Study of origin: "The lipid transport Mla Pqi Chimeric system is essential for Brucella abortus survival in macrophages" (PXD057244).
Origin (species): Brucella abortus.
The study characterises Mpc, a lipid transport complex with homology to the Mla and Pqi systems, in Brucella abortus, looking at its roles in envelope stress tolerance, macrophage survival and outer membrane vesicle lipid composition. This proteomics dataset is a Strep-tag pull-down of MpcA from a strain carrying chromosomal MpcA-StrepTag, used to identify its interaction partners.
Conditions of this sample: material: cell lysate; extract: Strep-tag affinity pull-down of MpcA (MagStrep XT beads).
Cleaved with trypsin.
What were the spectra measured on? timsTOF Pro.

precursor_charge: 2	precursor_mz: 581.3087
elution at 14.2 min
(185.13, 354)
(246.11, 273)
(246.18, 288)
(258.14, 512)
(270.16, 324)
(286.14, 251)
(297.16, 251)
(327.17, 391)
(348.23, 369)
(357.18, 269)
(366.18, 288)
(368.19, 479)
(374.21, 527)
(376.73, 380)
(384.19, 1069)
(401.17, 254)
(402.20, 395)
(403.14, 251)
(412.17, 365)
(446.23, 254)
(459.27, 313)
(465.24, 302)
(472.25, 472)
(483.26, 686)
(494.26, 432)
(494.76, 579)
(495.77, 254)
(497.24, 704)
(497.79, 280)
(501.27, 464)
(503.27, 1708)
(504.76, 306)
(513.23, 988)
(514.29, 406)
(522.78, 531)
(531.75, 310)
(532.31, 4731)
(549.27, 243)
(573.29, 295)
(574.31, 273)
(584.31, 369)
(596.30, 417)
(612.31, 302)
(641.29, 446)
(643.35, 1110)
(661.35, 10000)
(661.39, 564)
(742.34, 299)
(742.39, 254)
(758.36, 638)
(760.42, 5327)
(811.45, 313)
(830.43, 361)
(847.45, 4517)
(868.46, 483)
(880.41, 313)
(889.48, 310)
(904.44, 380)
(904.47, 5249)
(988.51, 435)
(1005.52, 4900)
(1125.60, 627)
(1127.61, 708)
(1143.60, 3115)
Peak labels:
y2+ +VK 246.18
y5+ +GQT 532.31
y6+ +E 661.35
y7+ +V 760.42
y8+ +S 847.45
y9+ +G 904.47
y10+ +T 1005.52
y10++ 503.27
b3+ +GVT 258.14
b5+ +GS 402.20
b6+ +V 501.27
y6-H2O+ 643.35
y8-NH3+ 830.43
y10-NH3+ 988.51
y10-H2O++ 494.26
b4-H2O+ 297.16
b5-H2O+ 384.19
b6-H2O+ 483.26
b7-H2O+ 612.31
a5+ 374.21
internal TGS 246.11
Peptide: GVTGSVEGQTVK - 99%
PTMs: none
Formula: C48H84N14O19
Precursor error: -0.7 ppm
Bonds covered: 7 of 11
Protein match: Large ribosomal subunit protein uL6 (rplF, Q57CS3)
Residues: 14-25
Species: Brucella abortus
Stretches of unproven order: G1-V2, G8-T10, V11-K12